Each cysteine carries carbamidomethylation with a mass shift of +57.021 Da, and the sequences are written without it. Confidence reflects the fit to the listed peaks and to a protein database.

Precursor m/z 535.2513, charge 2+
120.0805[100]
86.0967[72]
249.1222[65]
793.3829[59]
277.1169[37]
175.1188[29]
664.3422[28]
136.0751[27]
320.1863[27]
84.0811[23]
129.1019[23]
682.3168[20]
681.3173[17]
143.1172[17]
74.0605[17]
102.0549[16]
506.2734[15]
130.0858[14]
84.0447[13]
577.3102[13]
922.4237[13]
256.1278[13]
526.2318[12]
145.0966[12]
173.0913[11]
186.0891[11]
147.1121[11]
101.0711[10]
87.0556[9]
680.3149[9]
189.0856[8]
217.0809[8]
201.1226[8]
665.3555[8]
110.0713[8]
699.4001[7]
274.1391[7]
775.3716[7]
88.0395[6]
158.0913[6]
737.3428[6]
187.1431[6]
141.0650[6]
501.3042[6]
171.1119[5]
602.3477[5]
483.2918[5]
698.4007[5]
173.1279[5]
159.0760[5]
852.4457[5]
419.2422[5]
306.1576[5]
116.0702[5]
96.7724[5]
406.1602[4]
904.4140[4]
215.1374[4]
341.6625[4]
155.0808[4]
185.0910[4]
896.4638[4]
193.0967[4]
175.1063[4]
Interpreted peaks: 175.12 -> y_1 +R | 306.16 -> y_2 +M | 419.24 -> y_3 +L | 506.27 -> y_4 +S | 577.31 -> y_5 +A | 664.34 -> y_6 +S | 793.38 -> y_7 +E | 922.42 -> y_8 +E | 277.12 -> b_2 +FE | 406.16 -> b_3 +E | 158.09 -> y_1-17 | 775.37 -> y_7-18 | 904.41 -> y_8-18 | 249.12 -> a_2 | 141.07 -> int SA-18 | 159.08 -> int SA | 173.13 -> int SL-28 | 189.09 -> int ES-28 | 201.12 -> int SL | 217.08 -> int ES | 84.04 -> imm(E-18) | 86.10 -> imm(L/I) | 102.05 -> imm(E) | 120.08 -> imm(F)
Likeliest peptide: FEESASLMR
Assignment confidence: 0.99
Other candidates: -
Mods: none
Chemical formula: C45H72N12O16S
Calculated mass: 1068.4910 Da
Error: -2.8 ppm
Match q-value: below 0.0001

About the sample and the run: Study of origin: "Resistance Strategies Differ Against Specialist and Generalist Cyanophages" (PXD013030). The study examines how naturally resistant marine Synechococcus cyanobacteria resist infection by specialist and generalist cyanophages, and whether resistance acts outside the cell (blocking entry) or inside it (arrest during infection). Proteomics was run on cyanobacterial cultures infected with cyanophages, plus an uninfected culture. Sample details: organism: Synechococcus; treatment: cyanophage infection. The digesting enzyme was trypsin. The instrument in this experiment was Q Exactive; ions were fragmented by HCD.